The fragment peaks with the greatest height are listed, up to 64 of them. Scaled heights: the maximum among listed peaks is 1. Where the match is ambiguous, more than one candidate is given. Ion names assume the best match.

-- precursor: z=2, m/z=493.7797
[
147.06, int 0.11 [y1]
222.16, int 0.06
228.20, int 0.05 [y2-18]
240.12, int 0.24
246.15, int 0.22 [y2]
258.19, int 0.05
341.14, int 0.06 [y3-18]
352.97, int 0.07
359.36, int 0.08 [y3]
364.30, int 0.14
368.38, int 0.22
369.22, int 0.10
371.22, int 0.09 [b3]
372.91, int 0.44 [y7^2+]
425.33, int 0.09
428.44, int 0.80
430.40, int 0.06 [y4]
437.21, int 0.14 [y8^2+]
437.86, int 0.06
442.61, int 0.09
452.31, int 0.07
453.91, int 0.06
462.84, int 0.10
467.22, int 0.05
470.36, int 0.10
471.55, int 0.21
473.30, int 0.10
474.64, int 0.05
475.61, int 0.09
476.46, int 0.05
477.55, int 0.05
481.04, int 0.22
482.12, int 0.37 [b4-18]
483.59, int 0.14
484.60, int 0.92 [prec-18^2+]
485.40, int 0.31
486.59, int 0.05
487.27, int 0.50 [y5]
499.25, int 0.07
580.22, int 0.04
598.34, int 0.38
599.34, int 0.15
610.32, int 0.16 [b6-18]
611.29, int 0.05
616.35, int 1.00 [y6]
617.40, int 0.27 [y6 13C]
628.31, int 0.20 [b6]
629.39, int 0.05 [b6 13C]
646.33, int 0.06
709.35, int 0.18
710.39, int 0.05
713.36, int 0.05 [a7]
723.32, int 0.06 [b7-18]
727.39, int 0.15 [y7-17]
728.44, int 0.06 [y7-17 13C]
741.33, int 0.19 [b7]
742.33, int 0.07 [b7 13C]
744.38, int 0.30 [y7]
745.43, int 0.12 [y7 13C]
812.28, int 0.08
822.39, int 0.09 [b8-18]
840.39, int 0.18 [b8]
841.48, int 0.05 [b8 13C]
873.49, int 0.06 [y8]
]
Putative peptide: [Acetyl]-AEKEGAIVK, firm
Mods: acetylation on the N-terminus
Formula: C43H75N11O15
Theoretical neutral mass: 985.5444 Da
Mass error: +0.4 ppm
Backbone bonds with an ion: 8 of 8
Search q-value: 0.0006
Protein's organism: Pisum sativum
Observed mass: 985.545 Da
Residues the ladder does not order: none

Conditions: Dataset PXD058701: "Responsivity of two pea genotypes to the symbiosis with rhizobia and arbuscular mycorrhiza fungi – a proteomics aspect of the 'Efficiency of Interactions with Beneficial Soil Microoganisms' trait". Sample from Lathyrus oleraceus. Digestion was done with trypsin. Instrument used: LTQ Orbitrap. Fragmentation used: CID. Low-resolution MS/MS; allow 0.5 m/z on fragment masses.